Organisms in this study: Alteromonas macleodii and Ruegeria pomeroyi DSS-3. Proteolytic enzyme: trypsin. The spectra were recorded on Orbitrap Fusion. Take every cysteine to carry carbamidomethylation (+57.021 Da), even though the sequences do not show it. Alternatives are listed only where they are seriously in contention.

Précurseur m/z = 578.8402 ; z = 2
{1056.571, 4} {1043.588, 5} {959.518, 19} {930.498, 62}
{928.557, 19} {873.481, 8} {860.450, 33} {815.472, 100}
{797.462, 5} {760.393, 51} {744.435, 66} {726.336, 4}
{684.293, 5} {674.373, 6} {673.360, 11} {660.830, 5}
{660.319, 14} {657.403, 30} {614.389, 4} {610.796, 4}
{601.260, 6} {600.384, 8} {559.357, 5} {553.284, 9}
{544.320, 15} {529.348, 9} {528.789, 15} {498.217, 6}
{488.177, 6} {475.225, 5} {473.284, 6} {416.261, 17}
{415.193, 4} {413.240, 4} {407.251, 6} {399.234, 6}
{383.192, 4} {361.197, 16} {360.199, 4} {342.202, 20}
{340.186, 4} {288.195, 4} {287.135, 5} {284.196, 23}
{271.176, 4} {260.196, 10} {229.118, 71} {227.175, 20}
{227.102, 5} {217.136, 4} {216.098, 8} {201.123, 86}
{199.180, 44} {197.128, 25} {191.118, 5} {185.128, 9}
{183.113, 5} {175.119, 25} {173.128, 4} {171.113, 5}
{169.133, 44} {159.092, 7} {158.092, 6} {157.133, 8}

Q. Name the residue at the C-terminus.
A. Arginine (R).

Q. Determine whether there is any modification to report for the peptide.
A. No, there is none to report.

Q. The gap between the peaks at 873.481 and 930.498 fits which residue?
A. They sit 57.017 apart, and that matches glycine (G) (residue mass 57.021).

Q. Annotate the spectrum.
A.
- y1, 175.119
- y3, 360.199
- y4, 473.284
- y5, 544.320
- y6, 673.360
- y7, 760.393
- y8, 873.481
- y9, 930.498
- y10, 1043.588
- b2, 227.175
- b3, 284.196
- y1-NH3, 158.092
- a2, 199.180

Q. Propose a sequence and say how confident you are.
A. LLGLSEALNAR
Reliability: almost certain, 99%

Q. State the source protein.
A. GTPase Era (era, Q5LVK9, Ruegeria pomeroyi), residues 133 to 143.

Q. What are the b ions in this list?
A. b2 and b3.

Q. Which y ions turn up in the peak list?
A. y1, y3, y4, y5, y6, y7, y8, y9 and y10.